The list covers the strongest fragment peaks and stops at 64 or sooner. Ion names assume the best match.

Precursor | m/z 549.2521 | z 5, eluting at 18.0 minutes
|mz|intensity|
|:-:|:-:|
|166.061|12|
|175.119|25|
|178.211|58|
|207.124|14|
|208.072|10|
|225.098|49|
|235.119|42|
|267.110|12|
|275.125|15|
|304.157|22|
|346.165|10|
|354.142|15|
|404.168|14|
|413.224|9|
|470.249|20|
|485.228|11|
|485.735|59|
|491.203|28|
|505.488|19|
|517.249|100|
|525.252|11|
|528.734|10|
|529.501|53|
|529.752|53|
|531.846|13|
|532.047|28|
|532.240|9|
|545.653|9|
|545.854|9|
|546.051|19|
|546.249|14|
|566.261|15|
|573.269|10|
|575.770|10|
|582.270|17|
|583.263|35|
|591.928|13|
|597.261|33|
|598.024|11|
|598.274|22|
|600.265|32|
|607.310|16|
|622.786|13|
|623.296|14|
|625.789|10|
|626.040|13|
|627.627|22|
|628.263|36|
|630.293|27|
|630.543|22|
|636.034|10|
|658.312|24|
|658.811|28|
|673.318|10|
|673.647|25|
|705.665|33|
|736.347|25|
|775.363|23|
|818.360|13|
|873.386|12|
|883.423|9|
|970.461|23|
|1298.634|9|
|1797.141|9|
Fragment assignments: 175.119 [y_1], 413.224 [y_3], 470.249 [y_4], 607.310 [y_5], 304.157 [y_5^2], 736.347 [y_6], 970.461 [y_8], 485.735 [y_8^2], 622.786 [y_10^2], 658.312 [y_11^2], 775.363 [y_13^2], 517.249 [y_13^3], 627.627 [y_16^3], 673.318 [y_17^3], 705.665 [y_18^3], 531.846 [y_22^5], 225.098 [b_2], 354.142 [b_3], 491.203 [b_4], 628.263 [b_5], 528.734 [b_9^2], 597.261 [b_10^2], 818.360 [b_14^2], 600.265 [a_5], 545.653 [prec-H2O^5], 545.854 [prec-NH3^5], 207.124 [int HP-CO], 235.119 [int HP], 267.110 [int HE], 275.125 [int HH], 346.165 [int HAH], 404.168 [int HEH], 566.261 [int PHGHH], 532.047 [y_22^5 isotope], 546.051 [prec-NH3^5 isotope], 546.249 [prec-NH3^5 2nd isotope], 658.811 [y_11^2 isotope]
Interpretation: SHEHHPHGHHPHAHHPHEHGTHR [high]
Mods: none; Formula: C117H156N50O30; Explained intensity: 63%; Bond coverage: 18 of 22; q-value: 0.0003; Order taken from the database: G8-H9, P11-H12, P16-H17, T21-H22

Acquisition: The sample under study is from Macaca mulatta. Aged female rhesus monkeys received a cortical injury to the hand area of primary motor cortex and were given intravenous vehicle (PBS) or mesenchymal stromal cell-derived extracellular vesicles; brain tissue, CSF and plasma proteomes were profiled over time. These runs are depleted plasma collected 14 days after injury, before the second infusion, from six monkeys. The sample: material: depleted plasma; health: cortical injury of primary motor cortex; time: 14 days after injury (before second infusion). Enzyme used for proteolysis: trypsin. MS/MS on Orbitrap Fusion Lumos, fragmentation by HCD.